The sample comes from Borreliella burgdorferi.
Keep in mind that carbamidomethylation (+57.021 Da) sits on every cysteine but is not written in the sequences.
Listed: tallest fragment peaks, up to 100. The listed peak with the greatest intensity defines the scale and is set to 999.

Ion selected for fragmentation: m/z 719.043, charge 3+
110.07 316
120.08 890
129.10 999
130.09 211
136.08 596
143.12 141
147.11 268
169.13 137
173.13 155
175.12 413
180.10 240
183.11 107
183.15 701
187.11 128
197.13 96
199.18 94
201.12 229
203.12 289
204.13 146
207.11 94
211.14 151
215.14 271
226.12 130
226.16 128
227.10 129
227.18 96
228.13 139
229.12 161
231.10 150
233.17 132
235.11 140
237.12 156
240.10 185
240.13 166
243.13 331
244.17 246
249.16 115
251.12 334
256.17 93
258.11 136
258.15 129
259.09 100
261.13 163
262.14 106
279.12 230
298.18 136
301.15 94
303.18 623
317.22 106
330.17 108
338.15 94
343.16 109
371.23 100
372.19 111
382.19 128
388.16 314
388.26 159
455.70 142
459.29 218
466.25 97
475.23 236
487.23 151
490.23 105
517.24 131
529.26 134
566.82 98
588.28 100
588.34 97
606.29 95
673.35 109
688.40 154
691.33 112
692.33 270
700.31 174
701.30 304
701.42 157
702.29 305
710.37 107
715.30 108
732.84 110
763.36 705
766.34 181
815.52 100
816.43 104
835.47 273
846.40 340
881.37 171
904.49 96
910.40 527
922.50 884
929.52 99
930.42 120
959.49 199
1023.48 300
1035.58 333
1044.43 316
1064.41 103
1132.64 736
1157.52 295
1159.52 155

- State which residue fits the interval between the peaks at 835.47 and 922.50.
  The difference is 87.03, which corresponds to serine (S), residue mass 87.03.

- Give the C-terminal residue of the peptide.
  Lysine (K).

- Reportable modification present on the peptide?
  Yes, the peptide bears deamidation on N1 and oxidation on M8.

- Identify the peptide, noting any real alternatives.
  N(+0.98)GKDLYAM(+15.99)LPISFTQAALGK (0.99)

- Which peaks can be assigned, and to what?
  120.08	immonium F
129.10	y1-H2O
130.09	y1-NH3
136.08	immonium Y
147.11	y1
187.11	y2-NH3
204.13	y2
256.17	int. AAL
298.18	int. PIS
301.15	b3
317.22	y3
338.15	b6-NH3^2+
371.23	y4-NH3
372.19	int. TQAA
382.19	b7^2+
388.26	y4
455.70	b8^2+
459.29	y5
529.26	b5
566.82	y11^2+
688.40	y7
692.33	b6
763.36	b7
835.47	y8
846.40	b8-CH4SO
904.49	y9-H2O
910.40	b8
922.50	y9
959.49	b9-CH4SO
1023.48	b9
1035.58	y10
1132.64	y11

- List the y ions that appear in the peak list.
  y1, y2, y3, y4, y5, y7, y8, y9, y10 and y11.